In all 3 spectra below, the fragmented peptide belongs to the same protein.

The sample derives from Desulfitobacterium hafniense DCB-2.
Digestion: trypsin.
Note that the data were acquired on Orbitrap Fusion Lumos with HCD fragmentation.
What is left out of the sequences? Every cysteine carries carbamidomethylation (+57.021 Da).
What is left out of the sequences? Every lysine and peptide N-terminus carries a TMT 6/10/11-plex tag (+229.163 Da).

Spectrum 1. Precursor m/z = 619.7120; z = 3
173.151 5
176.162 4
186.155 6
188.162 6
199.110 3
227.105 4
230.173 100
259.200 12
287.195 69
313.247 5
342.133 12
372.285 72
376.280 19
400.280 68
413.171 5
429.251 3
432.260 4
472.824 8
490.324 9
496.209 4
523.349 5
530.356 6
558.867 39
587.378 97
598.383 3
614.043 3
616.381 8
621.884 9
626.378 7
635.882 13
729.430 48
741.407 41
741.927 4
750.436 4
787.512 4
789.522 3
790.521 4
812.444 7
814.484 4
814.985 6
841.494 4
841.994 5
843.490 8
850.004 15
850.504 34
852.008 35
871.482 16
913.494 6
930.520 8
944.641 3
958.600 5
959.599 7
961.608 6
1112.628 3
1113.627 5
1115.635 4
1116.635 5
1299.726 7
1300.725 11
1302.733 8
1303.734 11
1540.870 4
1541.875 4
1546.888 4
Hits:
1. GIPEDATKPNK | 0.99
Fragment matches: internal PE-CO = 199.11; internal PE = 227.11; cleaved tag = 230.17; a1 = 259.20; b1 = 287.20; internal PED = 342.13; a2 = 372.29; y1 = 376.28; b2 = 400.28; internal PEDA = 413.17; y4 2+ = 472.82; y2 = 490.32; y5 2+ = 523.35; internal ATK = 530.36; y6 2+ = 558.87; y3 = 587.38; a4 = 598.38; prec-NH3 3+ = 614.04; y7 2+ = 616.38; b4 = 626.38; b8 2+ = 635.88; y9 2+ = 729.43; b5 = 741.41; b6 = 812.44; internal PEDATK = 871.48; b7 = 913.49; y4 = 944.64

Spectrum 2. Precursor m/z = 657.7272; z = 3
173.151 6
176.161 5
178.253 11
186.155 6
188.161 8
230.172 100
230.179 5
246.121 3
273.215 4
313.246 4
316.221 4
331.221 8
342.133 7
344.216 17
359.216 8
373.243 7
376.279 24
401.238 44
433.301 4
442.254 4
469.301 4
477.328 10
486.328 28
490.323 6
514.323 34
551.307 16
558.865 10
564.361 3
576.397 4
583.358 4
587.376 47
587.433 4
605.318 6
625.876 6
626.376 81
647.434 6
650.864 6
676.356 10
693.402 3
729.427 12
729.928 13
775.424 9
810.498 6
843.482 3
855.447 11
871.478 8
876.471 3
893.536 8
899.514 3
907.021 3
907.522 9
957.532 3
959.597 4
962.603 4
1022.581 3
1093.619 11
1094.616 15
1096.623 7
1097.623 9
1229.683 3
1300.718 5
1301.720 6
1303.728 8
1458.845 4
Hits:
1. NGIPEDATKPNK | 0.99
Fragment matches: cleaved tag = 230.17; a1 = 316.22; internal PED = 342.13; b1 = 344.22; a2 = 373.24; y1 = 376.28; b2 = 401.24; a3 = 486.33; y2 = 490.32; b3 = 514.32; y6 2+ = 558.87; y3 = 587.38; y9 2+ = 729.43; y9 2+ isotope = 729.93; b6 = 855.45; internal PEDATK = 871.48

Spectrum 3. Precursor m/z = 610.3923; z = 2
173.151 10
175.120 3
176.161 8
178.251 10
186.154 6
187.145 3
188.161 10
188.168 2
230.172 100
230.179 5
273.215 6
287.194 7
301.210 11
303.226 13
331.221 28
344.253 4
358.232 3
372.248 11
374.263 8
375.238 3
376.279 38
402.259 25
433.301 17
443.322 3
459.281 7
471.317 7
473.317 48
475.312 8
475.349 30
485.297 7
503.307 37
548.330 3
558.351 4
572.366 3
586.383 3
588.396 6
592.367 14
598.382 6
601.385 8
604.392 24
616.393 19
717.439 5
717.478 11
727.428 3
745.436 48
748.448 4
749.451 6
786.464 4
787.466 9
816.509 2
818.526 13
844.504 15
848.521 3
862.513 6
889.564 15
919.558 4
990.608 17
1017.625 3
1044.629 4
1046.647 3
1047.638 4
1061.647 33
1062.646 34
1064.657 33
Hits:
1. TATIEVK | 0.99
Fragment matches: cleaved tag = 230.17; a1 = 303.23; b1 = 331.22; a2 = 374.26; y1 = 376.28; b2 = 402.26; a3 = 475.31; y2 = 475.35; b3-H2O = 485.30; b3 = 503.31; y3-H2O = 586.38; a4 = 588.40; b4-H2O = 598.38; prec-H2O 2+ = 601.39; y3 = 604.39; b4 = 616.39; a5 = 717.44; y4 = 717.48; b5-H2O = 727.43; b5 = 745.44; a6 = 816.51; y5 = 818.53; b6 = 844.50; y6 = 889.56

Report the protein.
Major membrane immunogen, membrane-anchored lipoprotein (Dhaf_1503, B8FP30).

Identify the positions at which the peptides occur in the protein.
TATIEVK (62-68), NGIPEDATKPNK (331-342), GIPEDATKPNK (332-342).

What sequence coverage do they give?
covered=19; length=415 residues; coverage=5%